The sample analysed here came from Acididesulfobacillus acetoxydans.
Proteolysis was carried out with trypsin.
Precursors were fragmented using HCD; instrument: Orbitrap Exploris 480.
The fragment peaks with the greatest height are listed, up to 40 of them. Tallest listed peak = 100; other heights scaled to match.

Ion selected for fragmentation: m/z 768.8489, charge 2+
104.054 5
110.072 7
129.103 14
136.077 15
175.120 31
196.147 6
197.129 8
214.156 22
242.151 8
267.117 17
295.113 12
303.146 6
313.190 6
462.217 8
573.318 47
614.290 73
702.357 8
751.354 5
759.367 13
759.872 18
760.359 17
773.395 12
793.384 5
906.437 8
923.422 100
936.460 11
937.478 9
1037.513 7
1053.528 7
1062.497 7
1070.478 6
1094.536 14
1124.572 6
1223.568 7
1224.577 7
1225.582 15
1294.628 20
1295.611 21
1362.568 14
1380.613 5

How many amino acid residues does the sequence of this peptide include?
It contains 11 residues.

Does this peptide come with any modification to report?
Modifications to report: none.

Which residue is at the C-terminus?
Arginine, symbol R.

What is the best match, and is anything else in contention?
MYYRPPDFYER [0.90]

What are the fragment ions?
| m/z | ion |
|---|---|
| 104.054 | Imm-M |
| 136.077 | Imm-Y |
| 175.120 | y1+ |
| 267.117 | a2+ |
| 295.113 | b2+ |
| 462.217 | y7++ |
| 614.290 | y4+ |
| 923.422 | b7+ |
| 1062.497 | y8-NH3+ |
| 1070.478 | b8+ |
| 1224.577 | y9-H2O+ |
| 1225.582 | y9-NH3+ |
| 1362.568 | b10+ |
Probable co-eluting peptide: QIAEGTYAEPPFGR/2 at m/z 768.38, with b2+ 242.151, b3+ 313.190, y5+ 573.318, y6+ 702.357, y7+ 773.395, y8+ 936.460, y9+ 1037.513, y11+ 1223.568